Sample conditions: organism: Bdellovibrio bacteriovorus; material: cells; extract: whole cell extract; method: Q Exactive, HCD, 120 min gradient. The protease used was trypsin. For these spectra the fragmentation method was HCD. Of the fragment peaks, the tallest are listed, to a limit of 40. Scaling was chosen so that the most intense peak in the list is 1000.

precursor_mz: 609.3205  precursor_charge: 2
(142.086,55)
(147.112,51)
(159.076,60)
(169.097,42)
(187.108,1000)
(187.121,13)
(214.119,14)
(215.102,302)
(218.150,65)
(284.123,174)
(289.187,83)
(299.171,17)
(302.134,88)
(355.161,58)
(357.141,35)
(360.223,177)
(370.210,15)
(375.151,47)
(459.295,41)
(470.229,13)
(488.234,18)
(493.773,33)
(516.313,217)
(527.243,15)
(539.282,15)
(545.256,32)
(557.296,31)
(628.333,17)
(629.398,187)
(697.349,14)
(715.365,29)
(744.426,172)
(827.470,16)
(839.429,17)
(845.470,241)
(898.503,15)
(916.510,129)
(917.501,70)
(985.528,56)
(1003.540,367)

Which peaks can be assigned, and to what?
147.112 (y1 +K); 218.150 (y2 +A); 289.187 (y3 +A); 360.223 (y4 +A); 459.295 (y5 +V); 516.313 (y6 +G); 629.398 (y7 +L); 744.426 (y8 +D); 845.470 (y9 +T); 916.510 (y10 +A); 1003.540 (y11 +S); 215.102 (b2 +DV); 302.134 (b3 +S); 898.503 (y10-18); 985.528 (y11-18); 284.123 (b3-18); 355.161 (b4-18); 187.108 (a2); 159.076 (SA internal); 214.119 (AAA internal); 299.171 (GVAA internal); 375.151 (SATD internal)

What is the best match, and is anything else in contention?
DVSATDLGVAAAK, very high

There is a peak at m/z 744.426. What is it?
m/z 744.426 represents y8, namely the last 8 residues (DLGVAAAK), charge 1+.

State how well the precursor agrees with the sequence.
The calculated m/z comes out at 609.3222, for an error of -2.9 ppm.

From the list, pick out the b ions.
b2 and b3.